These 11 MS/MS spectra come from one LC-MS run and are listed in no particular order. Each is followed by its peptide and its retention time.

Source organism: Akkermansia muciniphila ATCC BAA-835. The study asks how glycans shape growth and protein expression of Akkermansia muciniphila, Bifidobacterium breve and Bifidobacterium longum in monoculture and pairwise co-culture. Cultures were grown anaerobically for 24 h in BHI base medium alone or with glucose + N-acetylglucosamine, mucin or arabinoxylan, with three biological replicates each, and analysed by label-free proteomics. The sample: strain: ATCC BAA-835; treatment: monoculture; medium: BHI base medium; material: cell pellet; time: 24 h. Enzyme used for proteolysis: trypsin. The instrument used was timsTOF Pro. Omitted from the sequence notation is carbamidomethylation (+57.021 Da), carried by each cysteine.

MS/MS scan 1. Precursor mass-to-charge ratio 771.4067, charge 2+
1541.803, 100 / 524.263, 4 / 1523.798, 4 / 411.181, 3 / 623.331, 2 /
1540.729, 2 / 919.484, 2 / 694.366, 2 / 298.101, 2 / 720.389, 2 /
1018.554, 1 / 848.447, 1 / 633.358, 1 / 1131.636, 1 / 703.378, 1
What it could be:
- HCIIVAQSGIAGSTK [99%]
Annotation:
m/z 1541.80: parent
m/z 524.26: b4
m/z 411.18: b3
m/z 623.33: b5
m/z 919.48: y10
m/z 694.37: b6
m/z 298.10: b2
m/z 720.39: y8
m/z 1018.55: y11
m/z 848.45: y9
m/z 633.36: y7
m/z 1131.64: y12
Elution time: 12.2 minutes

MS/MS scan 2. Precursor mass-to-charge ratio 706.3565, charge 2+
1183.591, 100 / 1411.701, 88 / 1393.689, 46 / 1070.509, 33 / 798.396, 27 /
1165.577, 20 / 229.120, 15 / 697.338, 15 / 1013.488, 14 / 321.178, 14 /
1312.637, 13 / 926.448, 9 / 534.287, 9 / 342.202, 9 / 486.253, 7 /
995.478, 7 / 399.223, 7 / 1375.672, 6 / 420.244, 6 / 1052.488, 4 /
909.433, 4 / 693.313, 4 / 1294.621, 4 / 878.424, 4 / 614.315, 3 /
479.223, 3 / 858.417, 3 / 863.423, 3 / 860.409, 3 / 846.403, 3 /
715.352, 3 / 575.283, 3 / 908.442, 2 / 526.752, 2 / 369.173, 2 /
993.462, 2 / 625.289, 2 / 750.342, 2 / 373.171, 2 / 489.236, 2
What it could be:
- VELGSQTYNVSSK [99%]
Annotation:
m/z 1183.59: y11
m/z 1411.70: parent
m/z 1070.51: y10
m/z 798.40: y7
m/z 1165.58: y11-H2O
m/z 229.12: b2
m/z 1013.49: y9
m/z 321.18: y3
m/z 1312.64: y12
m/z 926.45: y8
m/z 534.29: y5
m/z 342.20: b3
m/z 486.25: b5
m/z 995.48: y9-H2O
m/z 399.22: b4
m/z 420.24: y4
m/z 909.43: y8-NH3
m/z 1294.62: y12-H2O
m/z 878.42: b8
m/z 614.32: b6
m/z 860.41: b8-H2O
m/z 908.44: y8-H2O
m/z 526.75: y10-H2O++
Elution time: 12.0 minutes

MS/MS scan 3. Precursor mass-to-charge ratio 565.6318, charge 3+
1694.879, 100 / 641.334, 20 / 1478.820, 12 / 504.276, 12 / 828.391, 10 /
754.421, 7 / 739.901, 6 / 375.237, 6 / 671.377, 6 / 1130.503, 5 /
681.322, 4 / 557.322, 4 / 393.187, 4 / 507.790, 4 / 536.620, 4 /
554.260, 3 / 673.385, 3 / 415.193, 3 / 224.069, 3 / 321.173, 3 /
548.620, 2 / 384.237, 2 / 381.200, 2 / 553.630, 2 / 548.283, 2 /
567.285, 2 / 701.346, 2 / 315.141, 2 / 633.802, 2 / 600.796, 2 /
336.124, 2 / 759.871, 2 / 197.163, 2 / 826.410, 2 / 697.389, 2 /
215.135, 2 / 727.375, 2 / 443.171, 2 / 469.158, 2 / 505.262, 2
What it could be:
- SEHDIVFLLHEISR [99%]
Annotation:
m/z 1694.88: parent
m/z 641.33: y5
m/z 1478.82: y12
m/z 504.28: y4
m/z 828.39: b7
m/z 754.42: y6
m/z 739.90: y12++
m/z 375.24: y3
m/z 671.38: y11++
m/z 681.32: b6
m/z 557.32: y9++
m/z 507.79: y8++
m/z 536.62: y13+++
m/z 321.17: y5++
m/z 336.12: b3-H2O
Elution time: 21.0 minutes

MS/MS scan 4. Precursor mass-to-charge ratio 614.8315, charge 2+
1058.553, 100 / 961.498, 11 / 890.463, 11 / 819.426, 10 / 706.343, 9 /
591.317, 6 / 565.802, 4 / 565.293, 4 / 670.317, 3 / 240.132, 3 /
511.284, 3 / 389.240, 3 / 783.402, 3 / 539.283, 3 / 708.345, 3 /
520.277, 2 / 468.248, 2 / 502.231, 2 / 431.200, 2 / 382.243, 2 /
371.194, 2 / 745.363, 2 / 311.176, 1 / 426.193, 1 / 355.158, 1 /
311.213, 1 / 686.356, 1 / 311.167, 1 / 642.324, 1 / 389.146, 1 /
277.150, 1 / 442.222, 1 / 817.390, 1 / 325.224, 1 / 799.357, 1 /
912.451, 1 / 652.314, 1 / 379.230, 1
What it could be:
- VAPAALDAMIEK [99%]
Annotation:
m/z 1058.55: y10
m/z 961.50: y9
m/z 890.46: y8
m/z 819.43: y7
m/z 706.34: y6
m/z 591.32: y5
m/z 565.29: y11++
m/z 240.13: internal APA
m/z 389.24: y3
m/z 539.28: internal PAALDA
m/z 520.28: y4
m/z 468.25: internal PAALD
m/z 371.19: internal AALD
Elution time: 18.1 minutes

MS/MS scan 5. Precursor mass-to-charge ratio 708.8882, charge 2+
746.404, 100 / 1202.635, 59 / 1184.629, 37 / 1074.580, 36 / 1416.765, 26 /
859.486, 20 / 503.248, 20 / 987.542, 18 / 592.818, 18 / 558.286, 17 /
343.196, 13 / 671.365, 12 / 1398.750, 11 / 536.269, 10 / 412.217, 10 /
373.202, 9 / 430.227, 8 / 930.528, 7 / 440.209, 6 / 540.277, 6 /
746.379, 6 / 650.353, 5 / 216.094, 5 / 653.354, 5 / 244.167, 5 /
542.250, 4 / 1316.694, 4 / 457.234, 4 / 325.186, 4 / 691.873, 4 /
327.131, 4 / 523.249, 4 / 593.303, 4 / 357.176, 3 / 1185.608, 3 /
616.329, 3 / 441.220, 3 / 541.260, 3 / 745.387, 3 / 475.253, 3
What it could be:
- TLQSGAIPIYEPK [99%]
Annotation:
m/z 746.40: y6
m/z 1202.64: y11
m/z 1184.63: y11-H2O
m/z 1074.58: y10
m/z 1416.77: parent
m/z 859.49: y7
m/z 503.25: internal PIYE
m/z 987.54: y9
m/z 592.82: y11-H2O++
m/z 558.29: b6
m/z 343.20: b3
m/z 671.37: b7
m/z 536.27: y4
m/z 412.22: b4-H2O
m/z 373.20: y3
m/z 430.23: b4
m/z 930.53: y8
m/z 540.28: b6-H2O
m/z 653.35: b7-H2O
m/z 244.17: y2
m/z 325.19: b3-H2O
m/z 593.30: y11-NH3++
m/z 1185.61: y11-NH3
m/z 541.26: b6-NH3
Elution time: 16.9 minutes

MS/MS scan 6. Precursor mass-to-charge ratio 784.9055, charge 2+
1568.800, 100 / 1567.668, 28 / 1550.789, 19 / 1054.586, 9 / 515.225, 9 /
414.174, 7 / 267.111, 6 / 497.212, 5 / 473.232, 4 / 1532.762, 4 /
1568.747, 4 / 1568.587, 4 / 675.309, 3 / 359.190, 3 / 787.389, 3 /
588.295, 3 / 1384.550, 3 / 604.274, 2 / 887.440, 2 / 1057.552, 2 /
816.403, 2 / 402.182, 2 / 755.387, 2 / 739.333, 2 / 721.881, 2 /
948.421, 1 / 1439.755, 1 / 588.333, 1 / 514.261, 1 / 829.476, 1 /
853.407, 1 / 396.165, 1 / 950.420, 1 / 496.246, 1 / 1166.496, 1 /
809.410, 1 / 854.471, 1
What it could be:
- EHFTPGAIQLNDVK [99%]
Annotation:
m/z 1568.80: parent
m/z 1054.59: y10
m/z 515.23: b4
m/z 414.17: b3
m/z 267.11: b2
m/z 497.21: b4-H2O
m/z 1439.76: y13
m/z 588.33: y5
m/z 829.48: y7
m/z 853.41: b8
m/z 396.17: b3-H2O
Probably co-isolated: LAGCSMCLAMNPDK (2+, m/z 784.34): y3 359.19, b4 402.18, y4 473.23, y5 604.27, y6 675.31, y8 948.42, y10 1166.50
Elution time: 15.5 minutes

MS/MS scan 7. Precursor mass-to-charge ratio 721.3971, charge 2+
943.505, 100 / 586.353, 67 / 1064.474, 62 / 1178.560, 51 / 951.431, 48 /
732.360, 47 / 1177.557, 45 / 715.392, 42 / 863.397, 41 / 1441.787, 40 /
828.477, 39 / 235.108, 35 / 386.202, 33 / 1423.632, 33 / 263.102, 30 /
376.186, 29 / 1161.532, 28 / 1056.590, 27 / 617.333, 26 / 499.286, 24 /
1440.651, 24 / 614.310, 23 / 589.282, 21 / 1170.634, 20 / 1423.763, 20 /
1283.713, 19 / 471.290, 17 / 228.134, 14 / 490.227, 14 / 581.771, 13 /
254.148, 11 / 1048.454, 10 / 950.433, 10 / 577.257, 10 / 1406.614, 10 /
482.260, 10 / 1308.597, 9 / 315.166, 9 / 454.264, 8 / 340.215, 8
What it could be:
- ASLNIDLEPTAVAK [99%]
Annotation:
m/z 943.51: y9
m/z 586.35: y6
m/z 715.39: y7
m/z 1441.79: parent
m/z 828.48: y8
m/z 386.20: b4
m/z 1056.59: y10
m/z 499.29: b5
m/z 614.31: b6
m/z 1170.63: y11
m/z 1283.71: y12
m/z 471.29: y5-H2O
m/z 254.15: b3-H2O
m/z 482.26: b5-NH3
m/z 315.17: internal SLN
Probably co-isolated: DFLNSMDNNLTR (2+, m/z 720.33): b2 263.10, b3 376.19, b4 490.23, b5 577.26, y5 617.33, y6 732.36, y7 863.40, y8 950.43, y9 1064.47, y10 1177.56
Elution time: 18.5 minutes

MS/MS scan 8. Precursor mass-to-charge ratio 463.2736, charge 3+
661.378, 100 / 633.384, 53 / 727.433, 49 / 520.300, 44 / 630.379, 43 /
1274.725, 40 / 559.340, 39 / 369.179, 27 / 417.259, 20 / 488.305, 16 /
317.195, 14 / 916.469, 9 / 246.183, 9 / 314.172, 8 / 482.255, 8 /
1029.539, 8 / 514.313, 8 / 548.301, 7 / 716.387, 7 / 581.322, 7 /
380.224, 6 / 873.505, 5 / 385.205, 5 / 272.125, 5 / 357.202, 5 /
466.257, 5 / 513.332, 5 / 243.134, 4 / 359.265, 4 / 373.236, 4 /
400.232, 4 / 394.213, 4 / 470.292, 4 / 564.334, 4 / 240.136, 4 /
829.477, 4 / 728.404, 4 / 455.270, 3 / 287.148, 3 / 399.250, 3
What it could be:
- LFRPFPAAELVK [99%]
Annotation:
m/z 661.38: b5
m/z 633.38: a5
m/z 727.43: y7
m/z 630.38: y6
m/z 1274.73: y11
m/z 559.34: y5
m/z 417.26: b3
m/z 488.31: y4
m/z 246.18: y2
m/z 314.17: internal AEL
m/z 1029.54: b9
m/z 514.31: b4
m/z 385.21: internal AAEL
m/z 272.13: internal AAE
m/z 243.13: internal EL
m/z 359.27: y3
m/z 400.23: b3-NH3
m/z 470.29: y4-H2O
m/z 564.33: y10++
m/z 240.14: internal PAA
m/z 829.48: b7
m/z 399.25: b3-H2O
Elution time: 19.5 minutes

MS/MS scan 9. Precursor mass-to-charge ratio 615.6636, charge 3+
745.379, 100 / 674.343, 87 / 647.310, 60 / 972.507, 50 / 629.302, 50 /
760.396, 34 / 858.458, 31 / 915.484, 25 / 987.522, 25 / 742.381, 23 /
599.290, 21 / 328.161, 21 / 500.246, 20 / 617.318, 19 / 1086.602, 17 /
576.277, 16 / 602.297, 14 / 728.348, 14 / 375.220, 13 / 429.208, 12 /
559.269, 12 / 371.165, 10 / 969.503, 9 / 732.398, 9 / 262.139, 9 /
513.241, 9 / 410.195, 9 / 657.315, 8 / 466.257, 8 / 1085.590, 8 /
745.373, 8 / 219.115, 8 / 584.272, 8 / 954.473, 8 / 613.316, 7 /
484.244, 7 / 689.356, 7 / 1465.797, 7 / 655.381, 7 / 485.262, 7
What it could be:
- FATAAGGAILGGIAGNQIDK [99%]
Annotation:
m/z 745.38: y7
m/z 674.34: y6
m/z 647.31: b8
m/z 972.51: y10
m/z 629.30: b8-H2O
m/z 760.40: b9
m/z 858.46: y8
m/z 915.48: y9
m/z 987.52: b12
m/z 742.38: b9-H2O
m/z 617.32: y5
m/z 576.28: b7
m/z 728.35: y7-NH3
m/z 375.22: y3
m/z 371.17: internal AGNQ
m/z 969.50: b12-H2O
m/z 732.40: a9
m/z 262.14: y2
m/z 657.32: y6-NH3
m/z 1085.59: y11
m/z 219.12: b2
Elution time: 19.8 minutes

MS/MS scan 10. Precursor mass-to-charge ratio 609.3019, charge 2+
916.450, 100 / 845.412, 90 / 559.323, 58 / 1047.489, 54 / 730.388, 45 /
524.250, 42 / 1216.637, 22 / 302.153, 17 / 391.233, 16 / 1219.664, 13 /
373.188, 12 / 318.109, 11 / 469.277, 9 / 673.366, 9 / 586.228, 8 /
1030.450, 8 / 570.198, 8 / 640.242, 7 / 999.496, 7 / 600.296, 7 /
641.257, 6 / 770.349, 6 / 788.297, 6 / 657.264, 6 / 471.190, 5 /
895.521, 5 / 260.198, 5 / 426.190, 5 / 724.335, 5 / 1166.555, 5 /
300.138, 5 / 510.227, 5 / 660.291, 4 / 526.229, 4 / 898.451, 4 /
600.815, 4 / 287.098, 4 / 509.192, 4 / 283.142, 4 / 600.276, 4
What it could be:
- GIMADGNPAMLK [99%]
Annotation:
m/z 916.45: y9
m/z 845.41: y8
m/z 559.32: y5
m/z 1047.49: y10
m/z 730.39: y7
m/z 524.25: y10++
m/z 302.15: b3
m/z 391.23: y3
m/z 373.19: b4
m/z 318.11: internal MAD
m/z 673.37: y6
m/z 600.30: parent-H2O++
m/z 260.20: y2
m/z 300.14: internal PAM
m/z 287.10: internal DGN
Elution time: 15.5 minutes

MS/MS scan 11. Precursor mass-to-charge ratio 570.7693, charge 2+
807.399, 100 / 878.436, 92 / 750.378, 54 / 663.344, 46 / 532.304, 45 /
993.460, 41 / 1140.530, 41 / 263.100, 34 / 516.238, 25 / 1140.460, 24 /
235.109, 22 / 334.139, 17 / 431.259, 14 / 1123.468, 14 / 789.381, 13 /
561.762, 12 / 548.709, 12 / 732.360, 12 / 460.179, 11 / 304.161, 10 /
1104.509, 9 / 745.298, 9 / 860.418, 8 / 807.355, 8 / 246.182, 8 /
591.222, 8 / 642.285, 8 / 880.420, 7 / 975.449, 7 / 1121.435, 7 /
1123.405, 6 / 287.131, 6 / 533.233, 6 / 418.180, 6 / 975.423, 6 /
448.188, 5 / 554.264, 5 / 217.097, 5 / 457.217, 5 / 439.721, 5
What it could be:
- FDAGSMTGQVK [99%]
Annotation:
m/z 807.40: y8
m/z 878.44: y9
m/z 750.38: y7
m/z 663.34: y6
m/z 532.30: y5
m/z 993.46: y10
m/z 1140.53: parent
m/z 263.10: b2
m/z 235.11: a2
m/z 334.14: b3
m/z 431.26: y4
m/z 789.38: y8-H2O
m/z 561.76: parent-H2O++
m/z 732.36: y7-H2O
m/z 460.18: b5-H2O
m/z 860.42: y9-H2O
m/z 246.18: y2
m/z 591.22: b6-H2O
m/z 975.45: y10-H2O
m/z 287.13: internal TGQ
m/z 439.72: y9++
Elution time: 12.2 minutes